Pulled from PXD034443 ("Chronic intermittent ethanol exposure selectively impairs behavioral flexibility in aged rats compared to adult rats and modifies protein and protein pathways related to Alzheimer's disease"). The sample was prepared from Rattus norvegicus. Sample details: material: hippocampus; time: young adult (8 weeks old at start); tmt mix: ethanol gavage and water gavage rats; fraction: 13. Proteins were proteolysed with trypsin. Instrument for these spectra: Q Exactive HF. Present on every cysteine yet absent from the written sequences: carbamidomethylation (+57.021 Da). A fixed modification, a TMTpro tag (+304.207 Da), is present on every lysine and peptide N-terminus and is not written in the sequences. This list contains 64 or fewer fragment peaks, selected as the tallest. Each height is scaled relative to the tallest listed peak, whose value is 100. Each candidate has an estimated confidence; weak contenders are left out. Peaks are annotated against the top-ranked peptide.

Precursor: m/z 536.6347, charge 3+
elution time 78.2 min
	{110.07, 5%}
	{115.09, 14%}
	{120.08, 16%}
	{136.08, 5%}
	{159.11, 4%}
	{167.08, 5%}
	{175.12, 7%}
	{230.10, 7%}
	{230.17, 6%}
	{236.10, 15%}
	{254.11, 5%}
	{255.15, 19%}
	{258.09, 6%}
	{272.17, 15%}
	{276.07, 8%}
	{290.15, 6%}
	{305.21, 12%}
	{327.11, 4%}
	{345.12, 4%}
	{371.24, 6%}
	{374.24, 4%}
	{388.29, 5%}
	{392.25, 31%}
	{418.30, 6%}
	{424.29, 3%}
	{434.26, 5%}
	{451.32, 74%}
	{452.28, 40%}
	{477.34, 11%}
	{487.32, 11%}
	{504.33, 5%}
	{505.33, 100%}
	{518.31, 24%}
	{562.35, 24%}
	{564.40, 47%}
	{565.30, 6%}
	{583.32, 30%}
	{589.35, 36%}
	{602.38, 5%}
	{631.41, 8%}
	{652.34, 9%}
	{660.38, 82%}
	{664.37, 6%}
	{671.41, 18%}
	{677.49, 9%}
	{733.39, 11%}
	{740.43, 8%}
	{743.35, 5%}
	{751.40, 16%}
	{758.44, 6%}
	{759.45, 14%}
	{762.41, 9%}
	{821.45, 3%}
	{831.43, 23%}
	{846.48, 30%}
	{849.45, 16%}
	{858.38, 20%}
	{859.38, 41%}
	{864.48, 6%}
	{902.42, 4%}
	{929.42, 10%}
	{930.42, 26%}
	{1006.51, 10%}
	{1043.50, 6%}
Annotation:
y1: 175.12
y2: 272.17
y3: 371.24
y4: 518.31
y5: 589.35
y6: 660.38
y7: 759.45
y8: 846.48
y9: 1006.51
b1: 392.25
b2: 505.33
b3: 602.38
b4: 762.41
b5: 849.45
y2-NH3: 255.15
b2-H2O: 487.32
b5-H2O: 831.43
a2: 477.34
a5: 821.45
int PC-CO: 230.10
int PC: 258.09
int AAF: 290.15
int PCS-H2O: 327.11
int PCS: 345.12
imm F: 120.08
whole tag: 305.21
Likeliest peptide: SIPCSVAAFVPR - confident
PTMs: only the fixed ones
Formula: C66[13C]7H119N17[15N]2O19S
Calculated mass: 1606.8826 Da
Error: -0.2 ppm
Bond coverage: 11 of 11
Protein: 3-oxoacyl-[acyl-carrier-protein] synthase, mitochondrial (Oxsm, G3V6R7)
Organism: Rattus norvegicus
Neutral mass: 1606.882 Da
Residues whose order the peaks leave open: none